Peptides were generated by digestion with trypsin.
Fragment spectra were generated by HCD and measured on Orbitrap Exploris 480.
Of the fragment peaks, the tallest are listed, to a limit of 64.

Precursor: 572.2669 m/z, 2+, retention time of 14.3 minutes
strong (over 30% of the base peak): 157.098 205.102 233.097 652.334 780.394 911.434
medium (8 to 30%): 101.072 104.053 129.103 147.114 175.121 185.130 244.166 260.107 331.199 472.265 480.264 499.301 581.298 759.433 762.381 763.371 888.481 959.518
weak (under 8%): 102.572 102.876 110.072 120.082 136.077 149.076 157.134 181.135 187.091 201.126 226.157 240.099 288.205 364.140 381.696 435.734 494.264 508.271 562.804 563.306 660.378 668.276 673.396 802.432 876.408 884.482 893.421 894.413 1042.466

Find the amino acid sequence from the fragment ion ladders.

The neutral mass calculated from the precursor m/z 572.2669 and charge 2+ is 1142.519 Da.

Start at 19.018 (water plus a proton) and follow the y series from the C-terminus:
y1 147.114: +128.096 = K
y2 244.166: +97.052 = P
y3 331.199: +87.033 = S
y4 494.264: +163.065 = Y
y5 581.298: +87.034 = S
y6 652.334: +71.036 = A
y7 780.394: +128.060 = Q
y8 911.434: +131.040 = M
y9 1042.466: +131.032 = M
Going from the last y ion to the whole peptide (MH+): 101.06 = T

b fragments, read from the N-terminus, starting with one proton (1.007):
b2 233.097: +232.090 = a mass that would fit M + T
b3 364.140: +131.043 = M

This spectrum was matched to TMMQASYSPK, which has a computed mass of 1142.510 Da.

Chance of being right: 0.99
Peaks accounted for: 101.072 = Imm-Q | 104.053 = Imm-M | 129.103 = y1-H2O | 136.077 = Imm-Y | 147.114 = y1 | 205.102 = a2 | 226.157 = y2-H2O | 233.097 = b2 | 244.166 = y2 | 260.107 = internal MQ | 331.199 = y3 | 364.140 = b3 | 381.696 = y7-H2O++ | 494.264 = y4 | 581.298 = y5 | 652.334 = y6 | 762.381 = y7-H2O | 763.371 = y7-NH3 | 780.394 = y7 | 893.421 = y8-H2O | 894.413 = y8-NH3 | 911.434 = y8 | 1042.466 = y9